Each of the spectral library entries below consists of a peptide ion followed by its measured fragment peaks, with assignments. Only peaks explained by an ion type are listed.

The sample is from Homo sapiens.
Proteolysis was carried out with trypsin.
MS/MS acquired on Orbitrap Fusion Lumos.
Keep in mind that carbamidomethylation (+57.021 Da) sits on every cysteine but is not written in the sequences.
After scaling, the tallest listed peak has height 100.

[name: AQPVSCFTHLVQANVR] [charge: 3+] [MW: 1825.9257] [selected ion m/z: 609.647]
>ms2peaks
1431.702 / 12 (y12)
1184.640 / 11 (y10)
1037.574 / 18 (y9)
936.534 / 21 (y8)
814.421 / 100 (y14++)
765.895 / 16 (y13++)
716.361 / 67 (y12++)
686.393 / 22 (y6)
587.325 / 18 (y5)
543.285 / 19 (y14+++)
297.157 / 13 (b3)
200.103 / 35 (b2)
183.076 / 29 (b2-NH3)
175.118 / 36 (y1)
Conf.: 0.99

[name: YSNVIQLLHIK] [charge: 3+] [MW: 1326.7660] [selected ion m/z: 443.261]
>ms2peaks
864.564 / 23 (y7)
751.481 / 22 (y6)
734.456 / 23 (y6-NH3)
623.421 / 15 (y5)
510.341 / 16 (y4)
492.295 / 6 (internal QLLH)
464.213 / 12 (b4)
436.218 / 12 (a4)
397.256 / 20 (y3)
367.734 / 6 (y6-NH3++)
365.146 / 17 (b3)
364.234 / 14 (internal LLH)
301.151 / 14 (internal SNV)
260.196 / 8 (y2)
251.101 / 6 (b2)
223.107 / 19 (a2)
147.112 / 10 (y1)
136.075 / 100 (imm Y)
130.086 / 8 (y1-NH3)
129.102 / 8 (y1-H2O)
Conf.: 0.99